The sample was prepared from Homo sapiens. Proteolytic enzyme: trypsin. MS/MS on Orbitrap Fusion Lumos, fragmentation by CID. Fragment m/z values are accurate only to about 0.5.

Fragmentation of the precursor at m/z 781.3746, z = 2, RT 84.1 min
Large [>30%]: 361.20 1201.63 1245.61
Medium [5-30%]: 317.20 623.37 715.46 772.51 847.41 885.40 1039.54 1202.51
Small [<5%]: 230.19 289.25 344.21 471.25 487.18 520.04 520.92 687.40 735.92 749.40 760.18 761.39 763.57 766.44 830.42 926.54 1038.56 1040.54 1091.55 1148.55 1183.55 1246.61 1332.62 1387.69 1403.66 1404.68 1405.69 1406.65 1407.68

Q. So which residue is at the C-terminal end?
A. Arginine, symbol R.

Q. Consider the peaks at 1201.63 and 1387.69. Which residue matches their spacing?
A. Subtraction gives 186.06, which matches the residue mass of tryptophan (W) (186.08).

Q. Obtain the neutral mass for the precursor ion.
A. 1560.735 Da, where the mass equals 2 times (m/z − 1.00728).

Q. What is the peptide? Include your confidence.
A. (+229.16)-SPGPFPNC(+57.02)DWR [almost certain, 99%]

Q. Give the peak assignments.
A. y2 = 361.20, y6 = 847.41, y8 = 1091.55, y9 = 1148.55, y10 = 1245.61, y10^2 = 623.37, b1 = 317.20, b3 = 471.25, b5 = 715.46, b7 = 926.54, b9 = 1201.63, b10 = 1387.69, y2-NH3 = 344.21, y6-NH3 = 830.42, b9-H2O = 1183.55, a1 = 289.25, a5 = 687.40, precursor-H2O^2 = 772.51, b9 isotope = 1202.51, y10 isotope = 1246.61

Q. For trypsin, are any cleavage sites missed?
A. Count: 0.

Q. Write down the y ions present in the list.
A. y2, y6, y8, y9 and y10.

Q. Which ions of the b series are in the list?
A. b1, b3, b5, b7, b9 and b10.

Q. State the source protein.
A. Mediator of RNA polymerase II transcription subunit 23 (MED23, Q9ULK4), residues 1083 to 1093.